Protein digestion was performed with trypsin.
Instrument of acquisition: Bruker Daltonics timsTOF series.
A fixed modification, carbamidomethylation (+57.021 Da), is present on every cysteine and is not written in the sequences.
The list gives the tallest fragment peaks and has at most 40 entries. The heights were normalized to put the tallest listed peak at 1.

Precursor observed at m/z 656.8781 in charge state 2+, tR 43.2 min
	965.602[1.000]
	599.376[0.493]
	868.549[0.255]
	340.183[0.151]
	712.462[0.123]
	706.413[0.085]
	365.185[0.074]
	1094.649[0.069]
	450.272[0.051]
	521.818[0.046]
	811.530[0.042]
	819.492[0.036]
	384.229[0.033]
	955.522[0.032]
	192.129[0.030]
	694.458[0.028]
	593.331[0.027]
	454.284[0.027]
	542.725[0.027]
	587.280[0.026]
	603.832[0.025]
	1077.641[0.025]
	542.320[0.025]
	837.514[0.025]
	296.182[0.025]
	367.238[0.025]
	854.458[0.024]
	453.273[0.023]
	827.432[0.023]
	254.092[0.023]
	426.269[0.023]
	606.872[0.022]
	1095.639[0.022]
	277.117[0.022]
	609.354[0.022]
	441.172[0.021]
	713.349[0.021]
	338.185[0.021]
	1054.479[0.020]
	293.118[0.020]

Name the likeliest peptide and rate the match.
AFEPGVIPELLK
Certainty: 99%

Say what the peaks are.
599.376 is y5, 712.462 is y6, 811.530 is y7, 868.549 is y8, 965.602 is y9, 1094.649 is y10, 694.458 is y6-H2O, 426.269 is y8-NH3++, 277.117 is int. FE, 453.273 is int. IPEL, 593.331 is int. PGVIPE

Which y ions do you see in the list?
y5, y6, y7, y8, y9 and y10.